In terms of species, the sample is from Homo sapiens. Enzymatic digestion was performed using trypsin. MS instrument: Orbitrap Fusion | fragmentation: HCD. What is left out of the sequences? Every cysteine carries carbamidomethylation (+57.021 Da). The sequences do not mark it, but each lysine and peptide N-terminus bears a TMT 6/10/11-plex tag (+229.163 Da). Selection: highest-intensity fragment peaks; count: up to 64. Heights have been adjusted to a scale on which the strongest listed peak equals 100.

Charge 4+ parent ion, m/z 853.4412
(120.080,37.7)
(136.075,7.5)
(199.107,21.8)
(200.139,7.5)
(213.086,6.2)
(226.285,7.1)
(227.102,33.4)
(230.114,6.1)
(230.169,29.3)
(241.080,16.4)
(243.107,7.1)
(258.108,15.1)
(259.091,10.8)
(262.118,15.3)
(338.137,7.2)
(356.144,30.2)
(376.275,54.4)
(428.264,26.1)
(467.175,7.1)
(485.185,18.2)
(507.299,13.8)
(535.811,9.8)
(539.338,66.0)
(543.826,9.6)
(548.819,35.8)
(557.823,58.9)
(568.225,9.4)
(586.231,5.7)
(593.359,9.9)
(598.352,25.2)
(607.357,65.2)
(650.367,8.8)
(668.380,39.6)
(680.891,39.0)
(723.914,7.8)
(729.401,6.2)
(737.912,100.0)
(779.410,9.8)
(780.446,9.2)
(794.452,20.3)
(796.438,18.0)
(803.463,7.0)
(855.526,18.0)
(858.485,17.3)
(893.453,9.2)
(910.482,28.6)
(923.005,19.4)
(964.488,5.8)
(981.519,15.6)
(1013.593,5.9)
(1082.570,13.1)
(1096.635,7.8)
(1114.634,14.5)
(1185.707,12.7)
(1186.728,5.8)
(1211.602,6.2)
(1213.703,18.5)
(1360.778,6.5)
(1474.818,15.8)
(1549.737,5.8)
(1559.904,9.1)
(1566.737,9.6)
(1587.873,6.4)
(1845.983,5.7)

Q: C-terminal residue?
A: Lysine, written K.

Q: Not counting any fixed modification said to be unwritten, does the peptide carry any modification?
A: No.

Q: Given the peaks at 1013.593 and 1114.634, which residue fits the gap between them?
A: The residue matching the gap of 101.041 is threonine (T), residue mass 101.048.

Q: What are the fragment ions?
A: y1 = 376.28 | y2 = 539.34 | y3 = 668.38 | y4 = 796.44 | y5 = 910.48 | y6 = 981.52 | y7 = 1082.57 | y8 = 1211.60 | y11 = 1566.74 | b6 = 855.53 | b6^2+ = 428.26 | b8 = 1013.59 | b8^2+ = 507.30 | b9 = 1114.63 | b9^2+ = 557.82 | b10 = 1213.70 | b10^2+ = 607.36 | b11 = 1360.78 | b11^2+ = 680.89 | b12 = 1474.82 | b12^2+ = 737.91 | b13^2+ = 794.45 | b14^2+ = 858.49 | b15^2+ = 923.01 | y3-H2O = 650.37 | y4-NH3 = 779.41 | y5-NH3 = 893.45 | y6-NH3 = 964.49 | b9-H2O = 1096.64 | b9-H2O^2+ = 548.82 | b10-H2O^2+ = 598.35 | b12-NH3^2+ = 729.40 | a10 = 1185.71 | int(EP-CO) = 199.11 | int(EP) = 227.10 | int(QE-CO) = 230.11 | int(EE-H2O) = 241.08 | int(NQ) = 243.11 | int(QE) = 258.11 | int(EE) = 259.09 | int(FN) = 262.12 | int(EPE) = 356.14 | int(EPEE) = 485.19 | int(PEEET) = 586.23 | imm F = 120.08 | imm Y = 136.08 | whole tag = 230.17

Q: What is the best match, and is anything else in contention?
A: RLLGADSATVFNIQEPEEETANQEYK, probability 99%